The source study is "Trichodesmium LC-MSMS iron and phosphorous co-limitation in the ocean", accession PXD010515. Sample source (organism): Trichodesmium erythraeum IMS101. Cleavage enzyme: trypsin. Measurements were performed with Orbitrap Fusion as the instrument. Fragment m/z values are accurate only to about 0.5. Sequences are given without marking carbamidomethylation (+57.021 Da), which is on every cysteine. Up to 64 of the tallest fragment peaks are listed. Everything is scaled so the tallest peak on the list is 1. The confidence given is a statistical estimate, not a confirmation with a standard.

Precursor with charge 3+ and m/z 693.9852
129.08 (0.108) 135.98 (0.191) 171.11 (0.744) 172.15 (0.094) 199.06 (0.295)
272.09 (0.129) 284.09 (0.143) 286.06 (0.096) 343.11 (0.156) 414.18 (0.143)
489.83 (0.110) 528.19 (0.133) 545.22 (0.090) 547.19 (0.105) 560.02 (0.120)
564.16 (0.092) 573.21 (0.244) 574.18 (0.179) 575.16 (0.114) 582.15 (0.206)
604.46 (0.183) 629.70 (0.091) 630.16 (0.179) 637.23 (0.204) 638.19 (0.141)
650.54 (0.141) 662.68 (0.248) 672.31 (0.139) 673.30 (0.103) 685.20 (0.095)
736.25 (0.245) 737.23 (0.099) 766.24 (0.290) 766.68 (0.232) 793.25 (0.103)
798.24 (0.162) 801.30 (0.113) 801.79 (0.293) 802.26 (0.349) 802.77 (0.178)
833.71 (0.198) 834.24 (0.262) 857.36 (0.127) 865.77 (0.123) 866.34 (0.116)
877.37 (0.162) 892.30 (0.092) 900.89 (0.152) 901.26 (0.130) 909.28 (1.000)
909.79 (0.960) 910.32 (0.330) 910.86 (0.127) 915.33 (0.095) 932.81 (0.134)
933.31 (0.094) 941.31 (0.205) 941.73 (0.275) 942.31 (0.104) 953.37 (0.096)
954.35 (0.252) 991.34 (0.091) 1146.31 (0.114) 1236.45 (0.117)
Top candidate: VVSQATGDGTYNEVFM[Oxidation]APR and a sodium ion in place of a proton (+21.982 Da), position not fixed by the fragments
Estimated probability: 0.90
Next best: nothing close
Taxon: Trichodesmium erythraeum; Measured neutral mass: 2078.934 Da
Ions assigned: 272.09 (y2), 343.11 (y3), 637.23 (y5), 736.25 (y6), 798.24 (y14++), 834.24 (y15++), 941.73 (y17++), 991.34 (y18++), 199.06 (b2), 286.06 (b3), 414.18 (b4), 953.37 (b18++), 171.11 (a2), 135.98 (imm(Y)), 737.23 (y6 M+1)